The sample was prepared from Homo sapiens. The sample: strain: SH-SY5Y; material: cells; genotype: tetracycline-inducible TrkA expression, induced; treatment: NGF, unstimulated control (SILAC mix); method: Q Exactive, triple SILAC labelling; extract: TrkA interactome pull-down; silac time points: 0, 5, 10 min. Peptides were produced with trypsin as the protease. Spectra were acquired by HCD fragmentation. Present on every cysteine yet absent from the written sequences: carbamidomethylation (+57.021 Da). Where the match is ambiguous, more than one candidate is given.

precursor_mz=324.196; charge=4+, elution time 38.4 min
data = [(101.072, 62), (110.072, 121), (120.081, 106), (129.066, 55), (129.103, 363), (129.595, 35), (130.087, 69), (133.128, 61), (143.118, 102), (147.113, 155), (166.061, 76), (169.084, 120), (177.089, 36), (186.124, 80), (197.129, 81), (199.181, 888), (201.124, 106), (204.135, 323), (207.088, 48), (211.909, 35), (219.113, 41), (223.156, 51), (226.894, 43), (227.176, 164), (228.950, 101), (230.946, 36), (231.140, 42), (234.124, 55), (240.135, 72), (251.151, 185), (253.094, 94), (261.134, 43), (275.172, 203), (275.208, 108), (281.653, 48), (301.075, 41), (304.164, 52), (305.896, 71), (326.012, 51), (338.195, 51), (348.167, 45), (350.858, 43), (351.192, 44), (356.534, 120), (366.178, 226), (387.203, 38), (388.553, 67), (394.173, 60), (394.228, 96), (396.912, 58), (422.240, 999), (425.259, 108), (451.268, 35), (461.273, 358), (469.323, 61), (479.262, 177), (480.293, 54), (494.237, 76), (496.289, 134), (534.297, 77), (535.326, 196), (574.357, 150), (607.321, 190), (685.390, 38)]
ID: LLHDLQIGEKK
Est. probability: 99%
Modified residues: none
Elemental formula: C58H100N16O17
Monoisotopic mass: 1292.7452 Da
Explained intensity: 43%
Cleavages seen: 7 of 10
Order taken from the database: H3-D4, L5-Q6, G8-E9
What each peak is: 101.072 imm Q, 110.072 imm H, 129.103 y1-H2O, 129.595 y2-NH3²⁺, 130.087 y1-NH3, 147.113 y1, 199.181 a2, 227.176 b2, 231.140 y4²⁺, 240.135 b4²⁺, 275.208 y2, 356.534 y9³⁺, 366.178 internal-LHD, 394.228 y10³⁺, 451.268 a4, 461.273 y4, 479.262 b4, 494.237 internal-HDLQ, 534.297 y9²⁺, 574.357 y5, 685.390 y6-NH3